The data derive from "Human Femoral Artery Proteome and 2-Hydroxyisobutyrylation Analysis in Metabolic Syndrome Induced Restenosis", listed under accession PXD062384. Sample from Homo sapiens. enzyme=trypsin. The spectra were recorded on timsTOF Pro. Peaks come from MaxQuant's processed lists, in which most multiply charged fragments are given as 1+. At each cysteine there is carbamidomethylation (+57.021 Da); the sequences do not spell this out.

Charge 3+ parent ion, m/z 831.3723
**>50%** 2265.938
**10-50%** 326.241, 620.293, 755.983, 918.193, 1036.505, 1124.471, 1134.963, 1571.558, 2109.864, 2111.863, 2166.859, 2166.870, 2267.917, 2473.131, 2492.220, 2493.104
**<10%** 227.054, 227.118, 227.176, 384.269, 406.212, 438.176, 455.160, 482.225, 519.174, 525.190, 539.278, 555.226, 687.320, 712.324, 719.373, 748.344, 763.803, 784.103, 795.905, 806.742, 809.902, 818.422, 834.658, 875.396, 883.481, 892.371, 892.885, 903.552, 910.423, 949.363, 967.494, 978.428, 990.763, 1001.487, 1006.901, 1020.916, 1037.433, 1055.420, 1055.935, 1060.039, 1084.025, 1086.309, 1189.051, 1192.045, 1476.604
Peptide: IIVGPDDSAVDMDECKEPDVCK
Estimated confidence: 0.75
Measured neutral mass: 2491.095 Da
Fragment matches:
b2: 227.176
b3: 326.241
y3: 406.212
y20(3+): 755.983
y17(2+): 1006.901
y18(2+): 1055.420
y20-H2O(2+): 1124.471
y18: 2109.864
y19: 2166.859
y20: 2265.938